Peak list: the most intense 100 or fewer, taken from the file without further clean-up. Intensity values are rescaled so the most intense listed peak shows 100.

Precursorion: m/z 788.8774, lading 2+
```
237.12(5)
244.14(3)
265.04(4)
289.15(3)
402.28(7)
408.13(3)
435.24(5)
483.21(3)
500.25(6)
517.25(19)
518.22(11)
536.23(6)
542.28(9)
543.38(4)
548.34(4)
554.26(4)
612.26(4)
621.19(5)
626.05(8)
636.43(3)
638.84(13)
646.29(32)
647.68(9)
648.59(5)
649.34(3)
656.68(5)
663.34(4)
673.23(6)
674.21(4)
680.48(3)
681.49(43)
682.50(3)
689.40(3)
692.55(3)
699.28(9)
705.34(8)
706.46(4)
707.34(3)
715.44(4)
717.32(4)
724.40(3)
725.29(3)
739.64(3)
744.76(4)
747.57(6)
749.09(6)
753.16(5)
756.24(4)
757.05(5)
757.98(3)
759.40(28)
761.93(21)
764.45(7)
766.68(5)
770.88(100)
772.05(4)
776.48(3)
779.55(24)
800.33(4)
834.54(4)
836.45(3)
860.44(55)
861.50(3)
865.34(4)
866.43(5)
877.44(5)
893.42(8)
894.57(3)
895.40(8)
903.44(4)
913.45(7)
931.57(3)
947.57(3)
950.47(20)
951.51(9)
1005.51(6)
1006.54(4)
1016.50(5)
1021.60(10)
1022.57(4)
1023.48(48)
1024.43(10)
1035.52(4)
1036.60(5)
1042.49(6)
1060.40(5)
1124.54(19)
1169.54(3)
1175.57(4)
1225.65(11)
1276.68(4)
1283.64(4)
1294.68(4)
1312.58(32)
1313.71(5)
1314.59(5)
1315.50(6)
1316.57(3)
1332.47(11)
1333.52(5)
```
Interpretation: TYSTTYTLEDLNR [confident, 99%]
Modifications: none
Monoisotopic mass: 1575.7417 Da
Precursor mass error: -0.9 ppm
Explained intensity: 40%
Backbone bonds with an ion: 10 of 12
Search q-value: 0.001
Stretches of unproven order: T1-Y2, N12-R13
Fragment assignments: 860.44: y7, 1023.48: y8, 1312.58: y11, 646.29: y5, 759.40: y6, 1124.54: y9, 517.25: y4, 1225.65: y10, 1024.43: y8 M+1, 699.28: b6-H2O, 913.45: b8-H2O, 402.28: y3, 1042.49: b9-H2O, 1005.51: y8-H2O, 536.23: b5-H2O, 500.25: y4-NH3, 237.12: a2, 435.24: b4-H2O, 1313.71: y11 M+1, 1060.40: b9, 265.04: b2, 554.26: b5, 1294.68: y11-H2O, 717.32: b6, 903.44: a8, 800.33: b7-H2O, 1175.57: b10, 861.50: y7 M+1, 931.57: b8, 289.15: y2

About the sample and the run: Digestion protease: trypsin. Spectra from LTQ Orbitrap Velos, fragmentation method CID. Low-resolution MS/MS; allow 0.5 m/z on fragment masses.